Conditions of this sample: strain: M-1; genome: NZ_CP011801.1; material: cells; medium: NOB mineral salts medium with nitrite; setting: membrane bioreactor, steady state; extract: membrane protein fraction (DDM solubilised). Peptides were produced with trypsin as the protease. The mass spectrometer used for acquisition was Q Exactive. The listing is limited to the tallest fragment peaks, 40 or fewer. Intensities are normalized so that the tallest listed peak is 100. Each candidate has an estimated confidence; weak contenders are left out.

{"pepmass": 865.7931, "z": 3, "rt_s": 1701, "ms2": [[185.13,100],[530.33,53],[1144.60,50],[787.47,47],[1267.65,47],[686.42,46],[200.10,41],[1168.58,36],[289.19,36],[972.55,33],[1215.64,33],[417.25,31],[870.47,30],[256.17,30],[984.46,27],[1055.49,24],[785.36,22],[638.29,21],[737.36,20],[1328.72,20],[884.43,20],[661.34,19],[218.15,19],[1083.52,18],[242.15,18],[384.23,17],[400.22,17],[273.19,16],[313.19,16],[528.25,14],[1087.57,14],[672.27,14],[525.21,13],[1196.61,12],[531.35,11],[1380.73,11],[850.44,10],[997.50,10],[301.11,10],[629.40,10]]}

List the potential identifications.
ALAQFSGGDHALVIAGDGQTGVLQAAK
Certainty: 99%

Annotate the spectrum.
b2	185.13
y5	530.33
y12	1144.60
y8	787.47
b13	1267.65
y7	686.42
internal AQ	200.10
b12	1168.58
y3	289.19
y10	972.55
y13	1215.64
y4	417.25
b3	256.17
b10	984.46
b11	1055.49
y14	1328.72
y2	218.15
internal LQ	242.15
b4	384.23
y4-NH3	400.22
internal LAQ	313.19
b11^2	528.25
y11	1087.57
b14	1380.73
internal DGQ	301.11
y6	629.40

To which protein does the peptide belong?
Large ribosomal subunit protein uL4 (rplD, A0A0K2G9L7), residues 142 to 168.

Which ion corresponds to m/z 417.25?
Peak m/z 417.25 -> y4: the last 4 residues (QAAK), charge 1+.

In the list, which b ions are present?
b2, b3, b4, b10, b11, b12, b13 and b14.

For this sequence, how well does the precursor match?
The theoretical value, m/z 865.7890, yields a relative error of +4.7 ppm.